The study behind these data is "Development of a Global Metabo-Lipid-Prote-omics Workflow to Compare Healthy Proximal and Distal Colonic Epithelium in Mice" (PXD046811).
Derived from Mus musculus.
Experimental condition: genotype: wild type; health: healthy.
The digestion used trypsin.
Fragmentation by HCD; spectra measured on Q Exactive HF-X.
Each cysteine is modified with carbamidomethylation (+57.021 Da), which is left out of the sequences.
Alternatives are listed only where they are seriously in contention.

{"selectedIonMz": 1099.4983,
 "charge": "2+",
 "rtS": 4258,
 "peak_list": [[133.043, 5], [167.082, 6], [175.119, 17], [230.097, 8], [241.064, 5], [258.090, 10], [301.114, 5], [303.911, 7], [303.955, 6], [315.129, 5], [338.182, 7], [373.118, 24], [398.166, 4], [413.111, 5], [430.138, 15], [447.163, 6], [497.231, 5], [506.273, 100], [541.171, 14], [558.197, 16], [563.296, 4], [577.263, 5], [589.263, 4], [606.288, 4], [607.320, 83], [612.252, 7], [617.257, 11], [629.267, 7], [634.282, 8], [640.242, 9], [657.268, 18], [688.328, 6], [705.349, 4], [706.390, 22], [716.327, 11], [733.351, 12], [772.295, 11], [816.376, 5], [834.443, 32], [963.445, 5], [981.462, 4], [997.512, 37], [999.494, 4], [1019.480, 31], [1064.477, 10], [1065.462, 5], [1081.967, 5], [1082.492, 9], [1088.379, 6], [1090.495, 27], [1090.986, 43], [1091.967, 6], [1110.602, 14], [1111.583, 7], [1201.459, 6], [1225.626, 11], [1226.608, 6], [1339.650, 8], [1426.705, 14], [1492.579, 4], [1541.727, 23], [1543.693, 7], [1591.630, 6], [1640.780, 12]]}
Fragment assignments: [(175.12, "y(1)"), (338.18, "y(2)"), (506.27, "y(4)"), (607.32, "y(5)"), (706.39, "y(6)"), (834.44, "y(7)"), (997.51, "y(8)"), (1110.60, "y(9)"), (1225.63, "y(10)"), (1339.65, "y(11)"), (1426.71, "y(12)"), (1541.73, "y(13)"), (1640.78, "y(14)"), (1019.48, "y(18)^2"), (258.09, "b(2)"), (373.12, "b(3)"), (430.14, "b(4)"), (558.20, "b(5)"), (657.27, "b(6)"), (772.30, "b(7)"), (705.35, "y(12)-NH3^2"), (413.11, "b(4)-NH3"), (541.17, "b(5)-NH3"), (640.24, "b(6)-NH3"), (133.04, "a(1)"), (230.10, "a(2)"), (629.27, "a(6)"), (1090.50, "precursor-H2O^2"), (1090.99, "precursor-NH3^2"), (301.11, "internal N[Deamidated]GQ"), (398.17, "internal PN[Deamidated]GQ")]
Possible peptides:
#1 CPN[Deamidated]GQVDSNDIYQVTPAYR (prob. 0.99)
PTMs: deamidation on N3
Theoretical neutral mass: 2196.9746 Da
Error: +3.4 ppm
Matched intensity: 76%
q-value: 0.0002
Source protein: Tubulointerstitial nephritis antigen-like (Tinagl1, Q99JR5)
Position in protein: 326-344
Neutral mass: 2196.982 Da
Order taken from the database: P16-A17